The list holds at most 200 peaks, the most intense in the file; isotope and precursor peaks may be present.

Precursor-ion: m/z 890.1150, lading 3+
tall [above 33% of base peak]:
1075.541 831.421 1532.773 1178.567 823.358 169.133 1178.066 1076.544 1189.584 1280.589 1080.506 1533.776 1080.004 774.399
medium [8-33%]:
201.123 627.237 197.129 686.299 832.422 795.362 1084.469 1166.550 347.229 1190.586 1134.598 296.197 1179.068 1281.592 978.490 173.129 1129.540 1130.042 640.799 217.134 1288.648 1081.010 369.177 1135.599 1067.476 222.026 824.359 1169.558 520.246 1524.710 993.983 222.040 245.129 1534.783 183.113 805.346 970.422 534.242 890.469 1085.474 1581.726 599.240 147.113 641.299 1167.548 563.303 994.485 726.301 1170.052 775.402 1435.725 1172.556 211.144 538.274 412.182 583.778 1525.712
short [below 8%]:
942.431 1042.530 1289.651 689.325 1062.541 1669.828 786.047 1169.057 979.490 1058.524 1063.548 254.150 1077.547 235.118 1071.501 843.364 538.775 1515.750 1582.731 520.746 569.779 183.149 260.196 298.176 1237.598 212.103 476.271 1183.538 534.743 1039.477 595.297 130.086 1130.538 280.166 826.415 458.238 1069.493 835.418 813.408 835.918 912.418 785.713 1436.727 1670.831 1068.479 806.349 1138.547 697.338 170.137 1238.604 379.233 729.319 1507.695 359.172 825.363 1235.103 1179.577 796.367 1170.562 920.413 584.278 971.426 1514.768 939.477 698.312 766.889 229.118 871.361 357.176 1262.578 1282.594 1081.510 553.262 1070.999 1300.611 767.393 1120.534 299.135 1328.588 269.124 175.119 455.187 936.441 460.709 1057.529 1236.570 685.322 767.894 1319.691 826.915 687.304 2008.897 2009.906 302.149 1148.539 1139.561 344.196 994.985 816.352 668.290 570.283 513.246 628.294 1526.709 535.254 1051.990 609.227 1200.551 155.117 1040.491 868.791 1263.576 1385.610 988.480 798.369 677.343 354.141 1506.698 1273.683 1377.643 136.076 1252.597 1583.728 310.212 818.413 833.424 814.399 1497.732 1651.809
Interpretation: LSIPVGDTTDHPFVNPFGPNSESLK
How sure: firm, 99%
PTMs: none | Precursor error: +1.9 ppm | Share of listed intensity explained: 64% | Protein match: Gibberellin receptor GID1L3 (KK1_038974, A0A151RB44) | Protein positions: 229-253 | Species: Cajanus cajan | Stretches of unproven order: L1-S2, G6-D7, T8-D10
Ions assigned:
y1	147.11
y2	260.20
y3	347.23
y4	476.27
y5	563.30
y6	677.34
y7	774.40
y8	831.42
y9	978.49
y10	1075.54
y10(2+)	538.27
y11	1189.58
y11(2+)	595.30
y12	1288.65
y13	1435.73
y14	1532.77
y14(2+)	766.89
y15	1669.83
y15(2+)	835.42
y18(2+)	993.98
y20(2+)	1080.00
y21(2+)	1129.54
y22(2+)	1178.07
y22(3+)	785.71
b2	201.12
y1-NH3	130.09
y8-H2O	813.41
y8-NH3	814.40
y10-H2O	1057.53
y10-NH3	1058.52
y11-NH3	1172.56
y14-H2O	1514.77
y14-NH3	1515.75
y15-H2O	1651.81
y15-H2O(2+)	826.42
y20-H2O(2+)	1071.00
y20-NH3(2+)	1071.50
y21-H2O(2+)	1120.53
y22-H2O(2+)	1169.06
y22-NH3(2+)	1169.56
b2-H2O	183.11
b3-H2O	296.20
b24-H2O(2+)	1252.60
a2	173.13
internal PV-CO	169.13
internal IP-CO	183.15
internal PV	197.13
internal IP	211.14
internal NP	212.10
internal PF-CO	217.13
internal HP	235.12
internal PF	245.13
internal PVG	254.15
internal GPN	269.12
internal SIP-H2O	280.17
internal SIP	298.18
internal PNS	299.14
internal PFG	302.15
internal IPV	310.21
internal PFV	344.20
internal TDH	354.14
internal NPF	359.17
internal PVGD	369.18
internal TTDH	455.19
internal PFVN	458.24
internal PFGPN	513.25
internal PNSESL	628.29
internal PV-CO M+1	170.14
y10(2+) M+1	538.78
y14(2+) M+1	767.39
y14(2+) M+2	767.89
y7 M+1	775.40
y22(3+) M+1	786.05
y15-H2O(2+) M+1	826.92
y8 M+1	832.42
y8 M+2	833.42
y15(2+) M+1	835.92
y9 M+1	979.49
y18(2+) M+1	994.49
y18(2+) M+2	994.99
y10 M+1	1076.54
y10 M+2	1077.55
y20(2+) M+1	1080.51
y20(2+) M+2	1081.01
y20(2+) M+3	1081.51
y21(2+) M+1	1130.04
y21(2+) M+2	1130.54
y22-NH3(2+) M+1	1170.05
y22-NH3(2+) M+2	1170.56
y22(2+) M+1	1178.57
y22(2+) M+2	1179.07
y22(2+) M+3	1179.58
y11 M+1	1190.59
y12 M+1	1289.65
y13 M+1	1436.73
y14 M+1	1533.78
y14 M+2	1534.78
y15 M+1	1670.83

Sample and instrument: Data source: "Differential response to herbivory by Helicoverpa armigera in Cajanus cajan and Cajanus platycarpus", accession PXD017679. This sample is of Cajanus cajan origin. The sample: material: leaf. The digesting enzyme was trypsin. The peptides were measured on Q Exactive HF.